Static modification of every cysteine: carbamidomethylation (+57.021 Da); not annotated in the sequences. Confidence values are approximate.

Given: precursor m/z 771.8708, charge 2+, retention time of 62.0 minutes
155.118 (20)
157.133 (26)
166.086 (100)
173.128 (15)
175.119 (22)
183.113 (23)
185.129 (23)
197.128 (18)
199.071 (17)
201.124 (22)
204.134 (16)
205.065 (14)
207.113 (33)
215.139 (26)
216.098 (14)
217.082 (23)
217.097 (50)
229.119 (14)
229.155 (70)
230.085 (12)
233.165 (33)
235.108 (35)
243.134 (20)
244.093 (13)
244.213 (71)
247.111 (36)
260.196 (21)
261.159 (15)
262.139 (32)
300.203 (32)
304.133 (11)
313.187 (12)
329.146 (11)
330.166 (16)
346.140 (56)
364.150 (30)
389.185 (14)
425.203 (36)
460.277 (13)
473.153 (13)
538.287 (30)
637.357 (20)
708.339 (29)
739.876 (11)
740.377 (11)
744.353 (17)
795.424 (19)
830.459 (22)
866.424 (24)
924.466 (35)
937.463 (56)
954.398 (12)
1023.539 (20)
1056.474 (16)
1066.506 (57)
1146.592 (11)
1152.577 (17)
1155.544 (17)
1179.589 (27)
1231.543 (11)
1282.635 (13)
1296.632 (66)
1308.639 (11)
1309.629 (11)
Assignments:
mz,ion
262.139,y2 +DK
425.203,y3 +Y
538.287,y4 +L
637.357,y5 +V
866.424,y7 +ND
937.463,y8 +A
1066.506,y9 +E
1179.589,y10 +L
1308.639,y11 +E
235.108,b2 +FS
364.150,b3 +E
217.097,b2-H2O
346.140,b3-H2O
207.113,a2
329.146,int. NDV
330.166,int. SEL
Top hit: FSELEANDVLYDK
Est. probability: 99%
Formula: C69H103N15O25
Calculated mass: 1541.7250 Da
Error: +1.4 ppm
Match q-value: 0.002
From protein: Serine/threonine-protein phosphatase 2A 55 kDa regulatory subunit B (EHI_148170, C4LSY7)
Protein positions: 311-323
Order not shown by the fragments: F1-S2, N7-D8, D12-K13

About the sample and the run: The sample originates from Entamoeba histolytica HM-1:IMSS. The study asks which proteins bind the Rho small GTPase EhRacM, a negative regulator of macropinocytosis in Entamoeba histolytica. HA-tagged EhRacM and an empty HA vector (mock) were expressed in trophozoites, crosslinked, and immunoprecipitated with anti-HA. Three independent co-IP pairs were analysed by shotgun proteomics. The sample: strain: HM-1:IMSS; material: trophozoites; genotype: HA-EhRacM overexpression; treatment: DSP crosslinking; medium: BIS medium; extract: anti-HA co-immunoprecipitation eluate. Enzyme used for proteolysis: trypsin. These spectra were measured on Orbitrap Fusion Lumos.